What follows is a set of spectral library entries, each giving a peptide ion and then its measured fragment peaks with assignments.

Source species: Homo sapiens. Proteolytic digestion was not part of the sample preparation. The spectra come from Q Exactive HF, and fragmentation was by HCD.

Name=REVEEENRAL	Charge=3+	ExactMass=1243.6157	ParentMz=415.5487
   Ion m/z         RA Annotation
    86.097         50   imm. L/I
    87.056          6     imm. N
    91.058         26
   101.072          7
   102.056         77     imm. E
   104.071          5
   110.072         15
   112.088          6 imm. R-NH3
   115.087          7
   118.087         30
   120.082         13
   122.082          6
   129.103         58
   130.050         12
   131.082          5
   132.102         22       y(1)
   143.118          7
   147.113          6
   154.087          7
   155.071          7
   157.109          5
   159.077          9
   169.098          4
   171.114          6
   173.093          7
   185.093          5
   187.072          9
   189.124         17
   200.078          7
   203.103         19
   213.088          6
   213.332         12
   227.103         14
   231.098          9
   241.082          6
   272.111         29
   286.152         37       b(2)
   326.967         11
   344.144         17
   344.978        100
   357.226         27       a(3)
   359.241          6       y(3)
   365.195          6
   367.744          6
   376.748          8
   385.221         45       b(3)
   406.262          6
   433.050          4
   473.285         32       y(4)
   486.270         12       a(4)
   507.797         11
   514.264         28       b(4)
   521.751          9     b(8)²⁺
   563.310          6
   570.298         11
   584.315          6   y(5)-H2O
   602.327         18       y(5)
   613.344         11
   641.339         33
   643.304         14       b(5)
   684.379          9
   712.376         24
   713.368         11
   731.369         12       y(6)
END
Confidence: confident